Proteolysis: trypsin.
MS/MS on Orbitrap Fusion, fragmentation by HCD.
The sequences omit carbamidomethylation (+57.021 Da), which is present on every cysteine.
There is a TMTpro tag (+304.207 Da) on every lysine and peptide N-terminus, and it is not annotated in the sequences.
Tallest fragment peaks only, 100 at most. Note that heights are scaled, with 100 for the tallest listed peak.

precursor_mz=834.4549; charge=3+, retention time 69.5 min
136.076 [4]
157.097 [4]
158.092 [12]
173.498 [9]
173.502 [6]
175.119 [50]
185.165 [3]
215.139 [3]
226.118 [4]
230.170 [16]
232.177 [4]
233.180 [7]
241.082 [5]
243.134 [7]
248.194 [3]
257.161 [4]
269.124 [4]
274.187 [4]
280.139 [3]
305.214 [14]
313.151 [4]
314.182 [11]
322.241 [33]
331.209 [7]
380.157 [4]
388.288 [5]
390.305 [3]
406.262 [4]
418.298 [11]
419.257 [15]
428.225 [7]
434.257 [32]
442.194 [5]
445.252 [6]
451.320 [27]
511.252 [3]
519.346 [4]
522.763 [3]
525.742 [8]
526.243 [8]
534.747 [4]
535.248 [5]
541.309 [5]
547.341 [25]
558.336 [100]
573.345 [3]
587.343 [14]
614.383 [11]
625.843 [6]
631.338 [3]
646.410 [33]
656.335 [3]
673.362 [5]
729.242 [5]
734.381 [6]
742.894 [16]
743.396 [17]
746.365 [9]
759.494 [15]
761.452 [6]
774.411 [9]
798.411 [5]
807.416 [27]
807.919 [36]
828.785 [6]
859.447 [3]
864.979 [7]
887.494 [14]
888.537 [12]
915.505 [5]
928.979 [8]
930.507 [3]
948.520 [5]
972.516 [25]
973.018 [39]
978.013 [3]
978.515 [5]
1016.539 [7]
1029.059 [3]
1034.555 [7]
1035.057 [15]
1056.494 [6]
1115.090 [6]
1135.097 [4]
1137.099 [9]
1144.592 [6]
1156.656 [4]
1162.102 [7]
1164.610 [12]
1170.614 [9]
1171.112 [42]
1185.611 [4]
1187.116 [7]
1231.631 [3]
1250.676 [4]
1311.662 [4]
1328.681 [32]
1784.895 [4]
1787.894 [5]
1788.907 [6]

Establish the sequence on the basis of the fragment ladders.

The precursor appears at m/z 834.4549 with charge 3+; its neutral mass is 2500.343 Da.

y-ion series, C-terminus onward, starting at 19.018 (water plus a proton):
y1 175.119: +156.101 = R
y2 274.187: +99.068 = V
y3 331.209: +57.022 = G
y4 445.252: +114.043 = N
y5 558.336: +113.084 = L/I
y6 673.362: +115.026 = D
y7 774.411: +101.049 = T
y8 887.494: +113.083 = L/I
y9 1016.539: +129.045 = E
y10 1144.592: +128.053 = Q
y11 1231.631: +87.039 = S
y12 1328.681: +97.050 = P
Gap between the last y ion and the whole peptide (MH+): 1172.67 = an unread stretch

b ladder as read from the N-terminus, with a proton (1.007) as the base:
b1 434.257: +433.250 = E with the terminal +304.21
b2 547.341: +113.084 = L/I
b3 646.410: +99.069 = V
b4 759.494: +113.084 = L/I
b5 888.537: +129.043 = E

Between the cleavages of b 888.537 and y 1328.681, by the precursor mass: 285.14 = a gap that could be E + R, or V + W

Together the steps give ELVLE[285.14 Da]PSQELTDLNGVR, with each open stretch written as its mass. L is written for L/I.

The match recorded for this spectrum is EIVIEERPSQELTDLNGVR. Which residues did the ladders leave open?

285.14 Da is ER, whose residues add up to 285.144.
The peptide's calculated mass is 2500.346 Da.

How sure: 0.99
Fragment matches: y5 at 558.336; y1 at 175.119; b14++ M+1 at 973.018; y14++ M+1 at 807.919; b3 at 646.410; b1 at 434.257; y12 at 1328.681; y14++ at 807.416; b14++ at 972.516; b2 at 547.341; y13++ M+1 at 743.396; y13++ at 742.894; y18++ M+1 at 1035.057; b4 at 759.494; y8 at 887.494; b7++ at 587.343; tag ion at 305.214; b5 at 888.537; y1-NH3 at 158.092; y3-NH3 at 314.182; y7 at 774.411; y4-NH3 at 428.225; y9 at 1016.539; int IE at 243.134; y18++ at 1034.555; y3 at 331.209; y4 at 445.252; parent-NH3+++ at 828.785; y13-NH3++ at 734.381; y10 at 1144.592; y6 at 673.362; y17++ M+1 at 978.515; y14-H2O++ at 798.411; int PSQE at 442.194; y5-NH3 at 541.309; int GV at 157.097; a2 at 519.346; int PSQ at 313.151; b7-NH3 at 1156.656; y12-NH3 at 1311.662; a1 at 406.262; y2-NH3 at 257.161; y2 at 274.187; y17++ at 978.013; b15++ at 1029.059; int LT at 215.139; y6-NH3 at 656.335; y11 at 1231.631